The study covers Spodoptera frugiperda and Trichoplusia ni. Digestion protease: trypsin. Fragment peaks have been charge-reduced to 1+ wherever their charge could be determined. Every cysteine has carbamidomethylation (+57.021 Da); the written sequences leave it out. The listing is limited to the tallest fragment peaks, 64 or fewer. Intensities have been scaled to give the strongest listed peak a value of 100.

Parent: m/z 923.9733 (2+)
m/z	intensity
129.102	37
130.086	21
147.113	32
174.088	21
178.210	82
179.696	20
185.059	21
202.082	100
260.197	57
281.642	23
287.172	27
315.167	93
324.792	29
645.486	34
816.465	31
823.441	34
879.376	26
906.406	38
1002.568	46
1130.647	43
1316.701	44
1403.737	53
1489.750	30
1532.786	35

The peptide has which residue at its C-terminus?
Residue: lysine (K).

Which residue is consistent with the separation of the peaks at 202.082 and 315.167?
Here the gap is 113.085, a match for leucine or isoleucine (L/I) with its residue mass of 113.084.

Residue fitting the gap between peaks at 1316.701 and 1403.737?
Delta = 87.036; match: serine (S) (residue mass 87.032).

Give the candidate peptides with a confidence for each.
NSLESGEQSVKEEAVLK (almost certain)

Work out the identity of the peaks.
y1 (147.113) | y2 (260.197) | y10 (1130.647) | y12 (1316.701) | y13 (1403.737) | y14 (1532.786) | y15++ (823.441) | b2 (202.082) | b3 (315.167) | y1-H2O (129.102) | y1-NH3 (130.086) | b2-NH3 (185.059) | a2 (174.088) | a3 (287.172)